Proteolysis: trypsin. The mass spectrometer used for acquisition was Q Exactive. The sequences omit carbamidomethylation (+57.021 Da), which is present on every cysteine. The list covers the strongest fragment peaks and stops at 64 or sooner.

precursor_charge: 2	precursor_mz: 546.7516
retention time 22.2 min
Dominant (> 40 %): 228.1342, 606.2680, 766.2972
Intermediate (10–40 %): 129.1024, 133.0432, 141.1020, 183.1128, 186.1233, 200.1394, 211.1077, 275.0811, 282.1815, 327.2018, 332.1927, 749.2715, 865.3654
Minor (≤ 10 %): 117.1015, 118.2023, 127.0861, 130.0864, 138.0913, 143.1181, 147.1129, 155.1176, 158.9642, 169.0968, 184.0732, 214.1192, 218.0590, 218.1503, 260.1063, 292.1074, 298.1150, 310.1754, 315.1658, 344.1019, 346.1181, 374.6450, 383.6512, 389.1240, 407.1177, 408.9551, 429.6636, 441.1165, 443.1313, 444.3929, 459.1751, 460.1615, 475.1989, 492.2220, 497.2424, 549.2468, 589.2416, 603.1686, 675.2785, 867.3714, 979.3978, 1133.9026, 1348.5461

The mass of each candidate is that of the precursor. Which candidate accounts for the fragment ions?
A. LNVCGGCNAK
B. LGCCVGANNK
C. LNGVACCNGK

A

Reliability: high
Peak annotations: 147.11 -> y(1) +K | 218.15 -> y(2) +A | 332.19 -> y(3) +N | 492.22 -> y(4) +C | 549.25 -> y(5) +G | 606.27 -> y(6) +G | 766.30 -> y(7) +C | 383.65 -> y(7)++ | 865.37 -> y(8) +V | 979.40 -> y(9) +N | 228.13 -> b(2) +LN | 327.20 -> b(3) +V | 129.10 -> y(1)-H2O | 130.09 -> y(1)-NH3 | 315.17 -> y(3)-NH3 | 475.20 -> y(4)-NH3 | 589.24 -> y(6)-NH3 | 749.27 -> y(7)-NH3 | 211.11 -> b(2)-NH3 | 310.18 -> b(3)-NH3 | 200.14 -> a(2) | 186.12 -> int. NV-CO | 214.12 -> int. NV | 218.06 -> int. CG | 260.11 -> int. VC | 275.08 -> int. CN | 346.12 -> int. CNA | 389.12 -> int. GGCN | 133.04 -> C(cam) immonium